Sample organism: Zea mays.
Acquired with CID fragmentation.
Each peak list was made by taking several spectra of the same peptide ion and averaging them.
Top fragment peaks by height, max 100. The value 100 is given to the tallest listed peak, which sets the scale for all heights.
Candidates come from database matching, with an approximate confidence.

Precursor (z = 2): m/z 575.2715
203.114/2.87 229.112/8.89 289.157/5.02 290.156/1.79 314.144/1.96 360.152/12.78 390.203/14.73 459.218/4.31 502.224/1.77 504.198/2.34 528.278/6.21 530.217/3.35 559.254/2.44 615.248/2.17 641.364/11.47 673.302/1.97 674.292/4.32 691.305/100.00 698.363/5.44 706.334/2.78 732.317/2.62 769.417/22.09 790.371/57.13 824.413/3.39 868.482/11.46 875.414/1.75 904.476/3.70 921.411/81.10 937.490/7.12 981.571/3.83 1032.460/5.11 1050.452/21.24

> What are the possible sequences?
VEMVDWTGGR [secure]

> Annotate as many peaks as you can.
229.112 b2; 289.157 y3; 290.156 y3 iso1; 360.152 b3; 390.203 y4; 459.218 b4; 502.224 int. VDWT; 559.254 y5-NH3; 673.302 y6-H2O; 691.305 y6; 790.371 y7; 921.411 y8; 1050.452 y9

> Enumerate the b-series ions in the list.
b2, b3 and b4.